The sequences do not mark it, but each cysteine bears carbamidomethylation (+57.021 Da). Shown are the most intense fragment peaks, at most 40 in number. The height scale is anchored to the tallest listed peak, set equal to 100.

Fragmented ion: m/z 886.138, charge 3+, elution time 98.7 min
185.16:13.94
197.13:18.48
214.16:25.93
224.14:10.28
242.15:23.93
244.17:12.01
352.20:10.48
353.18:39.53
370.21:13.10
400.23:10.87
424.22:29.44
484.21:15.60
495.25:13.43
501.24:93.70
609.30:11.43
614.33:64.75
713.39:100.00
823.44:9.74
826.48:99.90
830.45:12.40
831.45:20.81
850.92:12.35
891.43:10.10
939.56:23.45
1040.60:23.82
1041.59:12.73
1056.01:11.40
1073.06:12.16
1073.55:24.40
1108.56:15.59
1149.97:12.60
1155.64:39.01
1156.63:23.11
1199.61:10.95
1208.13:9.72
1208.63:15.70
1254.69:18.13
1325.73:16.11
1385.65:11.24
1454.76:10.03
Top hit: QLQAAGGITSM(+15.99)KEAVDTLIVIPNDR
Match confidence: very strong, 99%
Modifications: oxidation on M11
Chemical formula: C113H194N32O39S
Theoretical neutral mass: 2655.3902 Da
Bond coverage: 13 of 24
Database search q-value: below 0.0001
Protein: Cell division protein FtsZ (ftsZ, A0ABM5LVY4)
Residues: 144-168
Organism: Bacillus atrophaeus
Precursor neutral mass: 2655.392 Da
Identified fragments: 214.16 [a2] | 224.14 [b2-H2O] | 242.15 [b2] | 352.20 [b3-H2O] | 353.18 [b3-NH3] | 370.21 [b3] | 424.22 [b4-NH3] | 484.21 [y4-NH3] | 495.25 [b5-NH3] | 501.24 [y4] | 609.30 [b7-NH3] | 614.33 [y5] | 713.39 [y6] | 823.44 [b9-NH3] | 826.48 [y7] | 850.92 [b17-NH3++] | 939.56 [y8] | 1040.60 [y9] | 1073.06 [y20++] | 1073.55 [y20++ iso1] | 1155.64 [y10] | 1199.61 [y23-NH3++] | 1208.13 [y23++] | 1208.63 [y23++ iso1] | 1254.69 [y11] | 1325.73 [y12] | 1385.65 [b14-NH3] | 1454.76 [y13]

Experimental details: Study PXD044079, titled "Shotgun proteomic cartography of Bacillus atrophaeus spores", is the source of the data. Sample: Bacillus atrophaeus ATCC 9372. Recorded for this sample: strain: ATCC 9372; material: spores; extract: SDS-PAGE single band, trypsin digest. Protein cleavage by trypsin. What were the spectra measured on? Q Exactive HF.